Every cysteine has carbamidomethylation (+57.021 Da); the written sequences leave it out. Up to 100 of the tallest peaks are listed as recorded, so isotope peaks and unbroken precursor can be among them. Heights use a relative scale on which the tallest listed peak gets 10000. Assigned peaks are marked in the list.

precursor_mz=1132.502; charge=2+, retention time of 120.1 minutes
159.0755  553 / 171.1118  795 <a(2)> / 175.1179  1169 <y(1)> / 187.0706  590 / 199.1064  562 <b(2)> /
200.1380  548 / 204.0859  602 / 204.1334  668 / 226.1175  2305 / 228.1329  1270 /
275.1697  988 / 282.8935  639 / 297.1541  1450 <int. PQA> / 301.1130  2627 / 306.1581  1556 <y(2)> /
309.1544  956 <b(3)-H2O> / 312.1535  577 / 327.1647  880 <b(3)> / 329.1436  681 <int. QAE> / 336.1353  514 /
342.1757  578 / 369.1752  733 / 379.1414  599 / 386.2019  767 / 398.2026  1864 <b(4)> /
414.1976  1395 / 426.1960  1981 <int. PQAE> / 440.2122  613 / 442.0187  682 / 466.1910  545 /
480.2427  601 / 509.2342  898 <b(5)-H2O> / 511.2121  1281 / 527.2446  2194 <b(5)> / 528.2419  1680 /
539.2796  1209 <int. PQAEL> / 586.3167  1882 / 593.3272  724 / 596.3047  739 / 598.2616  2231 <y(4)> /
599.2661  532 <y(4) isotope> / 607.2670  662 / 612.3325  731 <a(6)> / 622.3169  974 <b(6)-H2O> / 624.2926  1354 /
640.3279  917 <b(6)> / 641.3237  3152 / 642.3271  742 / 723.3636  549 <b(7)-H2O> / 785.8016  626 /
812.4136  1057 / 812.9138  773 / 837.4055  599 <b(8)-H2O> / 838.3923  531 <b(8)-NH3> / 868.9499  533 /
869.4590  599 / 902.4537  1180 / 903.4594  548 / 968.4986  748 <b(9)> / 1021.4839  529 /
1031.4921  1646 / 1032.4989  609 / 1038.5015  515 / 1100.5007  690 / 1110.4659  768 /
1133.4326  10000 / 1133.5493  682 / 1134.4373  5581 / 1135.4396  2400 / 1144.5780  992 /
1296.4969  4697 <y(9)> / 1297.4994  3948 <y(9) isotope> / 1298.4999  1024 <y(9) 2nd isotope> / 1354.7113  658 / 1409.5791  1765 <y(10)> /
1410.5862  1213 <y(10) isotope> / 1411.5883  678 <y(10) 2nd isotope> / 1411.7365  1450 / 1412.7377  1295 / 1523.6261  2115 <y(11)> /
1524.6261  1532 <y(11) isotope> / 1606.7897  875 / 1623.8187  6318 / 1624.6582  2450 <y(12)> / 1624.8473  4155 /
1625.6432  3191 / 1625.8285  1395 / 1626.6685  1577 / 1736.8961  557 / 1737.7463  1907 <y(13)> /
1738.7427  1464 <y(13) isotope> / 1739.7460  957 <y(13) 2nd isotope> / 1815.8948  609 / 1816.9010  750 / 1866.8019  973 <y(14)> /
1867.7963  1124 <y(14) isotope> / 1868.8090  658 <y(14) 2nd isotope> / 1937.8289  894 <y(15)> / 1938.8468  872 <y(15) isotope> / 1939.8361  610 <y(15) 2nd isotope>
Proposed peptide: TPQAELTNLYPYCDYEMR
Match confidence: 0.99
Close rivals: nothing close
Calculated monoisotopic mass: 2262.9926 Da | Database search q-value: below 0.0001 | Protein: Integrin beta (ITGB4, A0A671XA95) | Residues: 1276-1293 | Organism: Sparus aurata | Precursor neutral mass: 2262.989 Da | Residues whose order the peaks leave open: T1-P2, Y10-D14, Y15-E16

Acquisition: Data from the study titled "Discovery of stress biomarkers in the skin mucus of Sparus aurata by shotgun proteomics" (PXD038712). In terms of species, the sample is from Sparus aurata. Conditions of this sample: material: skin mucus; treatment: hypoxia. The digestion used trypsin. The mass spectrometer was Q Exactive.